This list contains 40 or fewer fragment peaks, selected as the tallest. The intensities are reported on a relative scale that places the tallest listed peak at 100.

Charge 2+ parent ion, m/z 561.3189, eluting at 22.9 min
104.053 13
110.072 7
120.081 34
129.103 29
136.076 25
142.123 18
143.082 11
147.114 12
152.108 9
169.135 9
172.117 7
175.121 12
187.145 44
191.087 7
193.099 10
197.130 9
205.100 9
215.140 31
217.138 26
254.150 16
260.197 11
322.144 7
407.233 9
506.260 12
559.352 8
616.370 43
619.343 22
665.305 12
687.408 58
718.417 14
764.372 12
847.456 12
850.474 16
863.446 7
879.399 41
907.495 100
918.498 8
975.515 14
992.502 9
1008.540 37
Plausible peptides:
* LTGYAGGLELK (prob. 99%)
Matched intensity: 60%
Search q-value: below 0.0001
From protein: Methylated-DNA--protein-cysteine methyltransferase (DEACI_1070, A0A8S0XVN8)
Residues: 372-382
Species: Acididesulfobacillus acetoxydans
Observed mass: 1120.623 Da
Fragment matches: y1-H2O (129.103) | immonium Y (136.076) | y1 (147.114) | a2 (187.145) | b2-H2O (197.130) | b2 (215.140) | b3-H2O (254.150) | y2 (260.197) | int TGY (322.144) | b5 (506.260) | y5 (559.352) | y6 (616.370) | y7 (687.408) | y8 (850.474) | y9 (907.495) | b10 (975.515) | y10 (1008.540)
Probably co-isolated: FGAEVLETTR (2+), giving y1 (175.121) | b2 (205.100) | y5 (619.343) | y6 (718.417) | y7 (847.456) | y8 (918.498)

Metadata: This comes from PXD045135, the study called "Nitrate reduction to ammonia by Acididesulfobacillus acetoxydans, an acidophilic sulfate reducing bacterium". organism=Acididesulfobacillus acetoxydans. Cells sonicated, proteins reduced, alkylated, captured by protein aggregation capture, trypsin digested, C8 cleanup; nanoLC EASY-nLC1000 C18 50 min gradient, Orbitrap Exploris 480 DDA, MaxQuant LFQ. Recorded for this sample: strain: DSM 29876; material: cells; medium: anoxic basal medium with glycerol and yeast extract; time: mid-exponential phase; treatment: nitrate as electron acceptor (20 mM nitrate). Proteolysis: trypsin. The measurements used Orbitrap Exploris 480 as the mass spectrometer and HCD for fragmentation.